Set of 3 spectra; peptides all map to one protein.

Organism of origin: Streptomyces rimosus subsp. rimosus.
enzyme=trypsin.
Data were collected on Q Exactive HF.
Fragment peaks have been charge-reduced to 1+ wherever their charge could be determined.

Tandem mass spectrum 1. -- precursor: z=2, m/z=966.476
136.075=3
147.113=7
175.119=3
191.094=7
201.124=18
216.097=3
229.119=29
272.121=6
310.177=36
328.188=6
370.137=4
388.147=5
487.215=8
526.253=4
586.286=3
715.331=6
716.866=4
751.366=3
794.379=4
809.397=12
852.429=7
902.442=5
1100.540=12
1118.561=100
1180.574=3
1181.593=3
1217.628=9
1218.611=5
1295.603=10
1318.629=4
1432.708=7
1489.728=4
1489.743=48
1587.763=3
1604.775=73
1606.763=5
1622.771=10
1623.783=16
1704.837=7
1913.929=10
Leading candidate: DLVDGSQVPNRPQTDYK
Reliability: 99%
Other candidates: none
Peak assignments:
136.08  imm Y
147.11  y1
201.12  a2
216.10  internal SQ
229.12  b2
310.18  y2
328.19  b3
388.15  internal DGSQ
526.25  y4
715.33  b7
716.87  y12++
751.37  y6
794.38  y14-NH3++
852.43  y15++
1118.56  y9
1181.59  b11
1217.63  y10
1489.74  y13
1604.78  y14
1622.77  b15
1623.78  b15 isotope

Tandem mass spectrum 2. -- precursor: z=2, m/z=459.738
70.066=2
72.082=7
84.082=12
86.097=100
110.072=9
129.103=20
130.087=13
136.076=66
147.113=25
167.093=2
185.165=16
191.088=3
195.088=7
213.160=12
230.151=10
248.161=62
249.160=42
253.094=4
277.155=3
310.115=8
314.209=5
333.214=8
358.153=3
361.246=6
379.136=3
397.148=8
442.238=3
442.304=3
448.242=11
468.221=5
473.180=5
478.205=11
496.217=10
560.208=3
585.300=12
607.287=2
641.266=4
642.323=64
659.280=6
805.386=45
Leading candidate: LYGHDSVK
Reliability: 99%
Other candidates: none
Peak assignments:
72.08  imm V
84.08  imm K-NH3
86.10  imm L/I
110.07  imm H
129.10  y1-H2O
130.09  y1-NH3
136.08  imm Y
147.11  y1
167.09  internal GH-CO
195.09  internal GH
249.16  a2
253.09  internal HD
277.16  b2
310.12  internal GHD
333.21  y3
358.15  internal YGH
397.15  internal GHDS
448.24  y4
473.18  internal YGHD
585.30  y5
642.32  y6
805.39  y7

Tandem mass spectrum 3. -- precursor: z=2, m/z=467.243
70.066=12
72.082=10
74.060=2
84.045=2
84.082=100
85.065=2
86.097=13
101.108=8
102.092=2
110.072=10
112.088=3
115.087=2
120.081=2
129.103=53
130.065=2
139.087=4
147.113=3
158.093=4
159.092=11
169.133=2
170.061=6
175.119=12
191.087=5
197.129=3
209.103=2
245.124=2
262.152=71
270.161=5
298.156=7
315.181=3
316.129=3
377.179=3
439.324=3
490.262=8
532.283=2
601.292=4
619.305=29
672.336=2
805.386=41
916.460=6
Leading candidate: KWELDSR
Reliability: 99%
Other candidates: none
Peak assignments:
84.05  imm E-H2O
84.08  imm K-NH3
86.10  imm L/I
101.11  a1
112.09  imm R-NH3
158.09  y1-NH3
159.09  imm W
175.12  y1
245.12  y2-NH3
262.15  y2
298.16  b2-NH3
315.18  b2
316.13  internal WE
377.18  y3
490.26  y4
601.29  y5-H2O
619.31  y5
672.34  b5
805.39  y6

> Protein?
Sulfurtransferase (SRIMR7_16605, A0ABY3Z0J4).

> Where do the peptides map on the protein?
LYGHDSVK (100-107), KWELDSR (115-121), DLVDGSQVPNRPQTDYK (122-138).

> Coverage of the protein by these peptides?
32 of its 281 residues (11%).